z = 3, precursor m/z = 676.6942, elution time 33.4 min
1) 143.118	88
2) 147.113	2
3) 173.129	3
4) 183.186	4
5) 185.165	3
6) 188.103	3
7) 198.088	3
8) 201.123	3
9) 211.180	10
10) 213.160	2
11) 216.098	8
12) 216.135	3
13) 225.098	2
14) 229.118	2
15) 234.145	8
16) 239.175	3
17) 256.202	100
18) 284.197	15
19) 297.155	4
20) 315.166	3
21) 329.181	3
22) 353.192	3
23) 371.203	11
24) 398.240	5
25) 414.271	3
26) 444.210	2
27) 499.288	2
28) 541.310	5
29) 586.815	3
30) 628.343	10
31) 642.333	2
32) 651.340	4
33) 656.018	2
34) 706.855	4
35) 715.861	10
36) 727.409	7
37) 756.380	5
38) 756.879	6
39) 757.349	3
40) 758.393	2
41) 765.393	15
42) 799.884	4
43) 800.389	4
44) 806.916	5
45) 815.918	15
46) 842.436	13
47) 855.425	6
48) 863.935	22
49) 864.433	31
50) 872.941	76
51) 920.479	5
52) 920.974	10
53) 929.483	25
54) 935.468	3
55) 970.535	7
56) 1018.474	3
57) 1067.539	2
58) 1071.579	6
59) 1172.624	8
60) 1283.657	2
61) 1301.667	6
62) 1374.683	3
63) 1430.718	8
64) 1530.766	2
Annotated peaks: {"147.113": "y1 +K", "234.145": "y2 +S", "371.203": "y3 +H", "541.310": "y5 +GL", "628.343": "y6 +S", "842.436": "y8 +DV", "970.535": "y9 +K", "1071.579": "y10 +T", "1172.624": "y11 +T", "586.815": "y11(2+)", "1430.718": "y13 +EE", "715.861": "y13(2+)", "765.393": "y14(2+) +V", "815.918": "y15(2+) +T", "872.941": "y16(2+) +N", "929.483": "y17(2+) +L", "284.197": "b2 +[+57.0215]-LL", "398.240": "b3 +N", "499.288": "b4 +T", "1301.667": "b11", "651.340": "b11(2+)", "216.135": "y2-H2O", "353.192": "y3-H2O", "706.855": "y13-H2O(2+)", "756.879": "y14-NH3(2+)", "806.916": "y15-H2O(2+)", "863.935": "y16-H2O(2+)", "864.433": "y16-NH3(2+)", "920.479": "y17-H2O(2+)", "920.974": "y17-NH3(2+)", "1283.657": "b11-H2O", "642.333": "b11-H2O(2+)", "143.118": "a1", "256.202": "a2", "173.129": "internal-TV-CO", "188.103": "internal-NT-CO", "198.088": "internal-NT-H2O", "201.123": "internal-TV", "216.098": "internal-NT", "225.098": "internal-HS", "229.118": "internal-VE", "297.155": "internal-NTV-H2O", "315.166": "internal-NTV", "329.181": "internal-LNT", "444.210": "internal-NTVE"}
Top candidate: [+57.0215]-LLNTVEETTKDVSGLHSK (likely)
Measured neutral mass: 2027.061 Da

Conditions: The origin of the sample is Homo sapiens. Recorded for this sample: strain: HepG2; material: cells; genotype: overexpression of Flag/SBP-tagged PHF2; extract: anti-Flag affinity pull-down; treatment: bait: Flag/SBP-PHF2. Digested with trypsin. For these measurements the instrument was Q Exactive and fragmentation was done by HCD.